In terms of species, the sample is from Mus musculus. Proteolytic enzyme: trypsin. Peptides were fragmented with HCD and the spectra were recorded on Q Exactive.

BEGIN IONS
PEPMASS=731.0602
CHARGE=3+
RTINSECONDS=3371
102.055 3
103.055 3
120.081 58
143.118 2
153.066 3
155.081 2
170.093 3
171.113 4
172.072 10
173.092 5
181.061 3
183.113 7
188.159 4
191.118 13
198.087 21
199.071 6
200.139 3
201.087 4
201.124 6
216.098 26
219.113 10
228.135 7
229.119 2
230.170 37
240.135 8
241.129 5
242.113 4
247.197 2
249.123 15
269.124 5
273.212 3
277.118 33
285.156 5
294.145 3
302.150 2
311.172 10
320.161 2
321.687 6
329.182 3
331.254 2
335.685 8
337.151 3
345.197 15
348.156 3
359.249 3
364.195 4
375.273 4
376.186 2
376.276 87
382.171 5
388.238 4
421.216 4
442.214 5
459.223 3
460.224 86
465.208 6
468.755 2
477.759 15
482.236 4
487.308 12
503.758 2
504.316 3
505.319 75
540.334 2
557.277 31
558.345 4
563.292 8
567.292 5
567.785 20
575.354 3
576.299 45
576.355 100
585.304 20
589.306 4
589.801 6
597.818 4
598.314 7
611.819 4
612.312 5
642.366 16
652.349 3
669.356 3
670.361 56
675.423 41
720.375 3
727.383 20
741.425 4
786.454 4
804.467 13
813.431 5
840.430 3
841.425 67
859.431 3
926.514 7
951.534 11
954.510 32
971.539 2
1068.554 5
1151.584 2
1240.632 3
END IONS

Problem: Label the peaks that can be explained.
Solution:
  102.06 Imm-E
  120.08 Imm-F
  143.12 internal IG-CO
  155.08 internal TA-H2O
  171.11 internal IG
  172.07 internal GN
  173.09 internal TA
  191.12 internal AF-CO
  198.09 internal NT-H2O
  200.14 internal NL-CO
  201.09 internal AE
  201.12 internal EV-CO
  216.10 internal NT
  219.11 internal AF
  228.14 internal NL
  229.12 internal EV
  230.17 intact tag
  249.12 internal FE-CO
  277.12 internal FE
  285.16 internal IGN
  302.15 internal TAF-H2O
  311.17 internal LNT-H2O
  320.16 internal TAF
  329.18 internal LNT
  345.20 b1
  348.16 internal AFE
  359.25 y1-NH3
  376.19 internal FEV
  376.28 y1
  442.21 b2-H2O
  460.22 b2
  487.31 y2-H2O
  505.32 y2
  557.28 b3
  558.35 y3-H2O
  576.36 y3
  642.37 a4
  652.35 b4-H2O
  670.36 b4
  675.42 y4
  727.38 b5
  786.45 y5-H2O
  804.47 y5
  813.43 a6
  841.43 b6
  926.51 a7
  951.53 y6
  954.51 b7
  1068.55 b8
  1151.58 b9-H2O
  1240.63 b10

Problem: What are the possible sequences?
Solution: [TMT6plex]-DDPIGNLNTAFEVAEK[TMT6plex] (99%)

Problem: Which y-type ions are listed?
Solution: y1, y2, y3, y4, y5 and y6.

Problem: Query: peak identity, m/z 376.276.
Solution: Assignment for m/z 376.276: y1, i.e. the last residue (K), charge 1+.

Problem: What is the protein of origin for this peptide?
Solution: Alpha-actinin-3 (Actn3, O88990), residues 212 to 227.

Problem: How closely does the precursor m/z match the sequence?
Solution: The theoretical m/z is 731.0597, which gives an error of +0.6 ppm.